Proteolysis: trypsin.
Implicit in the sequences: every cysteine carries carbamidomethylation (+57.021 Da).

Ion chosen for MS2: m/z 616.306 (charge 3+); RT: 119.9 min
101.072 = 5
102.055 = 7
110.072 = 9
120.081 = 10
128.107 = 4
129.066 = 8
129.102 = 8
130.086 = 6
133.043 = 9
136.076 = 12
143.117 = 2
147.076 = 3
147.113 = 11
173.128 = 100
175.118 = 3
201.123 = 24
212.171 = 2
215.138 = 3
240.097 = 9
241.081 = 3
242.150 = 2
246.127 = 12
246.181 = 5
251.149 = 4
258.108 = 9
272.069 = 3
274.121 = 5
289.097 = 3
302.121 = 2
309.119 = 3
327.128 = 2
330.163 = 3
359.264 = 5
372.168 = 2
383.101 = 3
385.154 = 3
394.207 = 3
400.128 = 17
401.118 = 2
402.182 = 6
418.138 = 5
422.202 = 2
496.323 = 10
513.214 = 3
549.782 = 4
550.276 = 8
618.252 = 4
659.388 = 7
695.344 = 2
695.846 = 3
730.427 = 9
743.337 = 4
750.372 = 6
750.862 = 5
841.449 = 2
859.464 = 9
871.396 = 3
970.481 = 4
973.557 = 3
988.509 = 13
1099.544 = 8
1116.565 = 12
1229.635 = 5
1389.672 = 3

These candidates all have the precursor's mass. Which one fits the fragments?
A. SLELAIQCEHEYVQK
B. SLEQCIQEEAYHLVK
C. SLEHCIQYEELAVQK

B (SLEQCIQEEAYHLVK). The b and y ions that match come to 3 for A, 14 for B and 3 for C.

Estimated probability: 0.99
Ion assignments:
101.072  imm(Q)
102.055  imm(E)
110.072  imm(H)
129.102  y1-H2O
130.086  y1-NH3
133.043  imm(C(cam))
136.076  imm(Y)
147.113  y1
173.128  a2
201.123  b2
240.097  internal EQ-H2O
242.150  internal IQ
246.127  internal CI-CO
246.181  y2
251.149  internal HL
258.108  internal EQ
274.121  internal CI
289.097  internal QC
330.163  b3
359.264  y3
372.168  internal AYH
400.128  internal EQC-H2O
402.182  internal QCI
418.138  internal EQC
496.323  y4
549.782  y9-H2O²⁺
550.276  y9-NH3²⁺
618.252  b5
659.388  y5
695.344  y11²⁺
695.846  y11²⁺ iso1
730.427  y6
750.372  y12-H2O²⁺
750.862  y12-NH3²⁺
841.449  y7-H2O
859.464  y7
988.509  y8
1099.544  y9-NH3
1116.565  y9
1389.672  y11